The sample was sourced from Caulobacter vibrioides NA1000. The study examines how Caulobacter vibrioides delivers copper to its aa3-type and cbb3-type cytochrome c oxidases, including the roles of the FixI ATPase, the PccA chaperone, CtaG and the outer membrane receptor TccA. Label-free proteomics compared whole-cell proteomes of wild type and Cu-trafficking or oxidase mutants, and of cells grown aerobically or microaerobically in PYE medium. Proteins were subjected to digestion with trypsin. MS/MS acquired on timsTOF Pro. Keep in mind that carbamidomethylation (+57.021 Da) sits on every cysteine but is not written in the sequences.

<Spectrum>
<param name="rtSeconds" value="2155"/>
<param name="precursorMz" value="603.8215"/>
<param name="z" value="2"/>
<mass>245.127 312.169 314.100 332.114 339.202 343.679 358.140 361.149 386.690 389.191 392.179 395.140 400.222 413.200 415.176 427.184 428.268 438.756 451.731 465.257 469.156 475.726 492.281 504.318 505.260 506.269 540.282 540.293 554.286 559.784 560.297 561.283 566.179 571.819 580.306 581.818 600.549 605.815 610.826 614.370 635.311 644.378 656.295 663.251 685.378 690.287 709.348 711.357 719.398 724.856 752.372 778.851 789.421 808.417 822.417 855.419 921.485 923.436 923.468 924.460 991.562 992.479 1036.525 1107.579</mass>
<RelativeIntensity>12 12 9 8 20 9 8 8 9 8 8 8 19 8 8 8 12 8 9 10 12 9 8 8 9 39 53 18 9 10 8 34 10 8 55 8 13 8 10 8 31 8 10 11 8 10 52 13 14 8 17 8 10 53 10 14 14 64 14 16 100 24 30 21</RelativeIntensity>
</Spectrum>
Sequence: VALDVEYIER
Conf.: confident
Other possibilities: none close
Mods: none; Chemical formula: C54H87N13O18; Calculated monoisotopic mass: 1205.6292 Da; Precursor mass error: -0.6 ppm; From protein: Polyisoprenylphosphate hexose-1-phosphotransferase hfsE (hfsE, A0A0H3CAU6); Location: 467-476; Species: Caulobacter vibrioides; Order taken from the database: Y7-R10
Labelled peaks:
m/z 923.436: y7
m/z 580.306: y4
m/z 808.417: y6
m/z 709.348: y5
m/z 1036.525: y8
m/z 400.222: y3-17
m/z 554.286: y9^2+
m/z 505.260: int(VEYI)
m/z 392.179: int(VEY)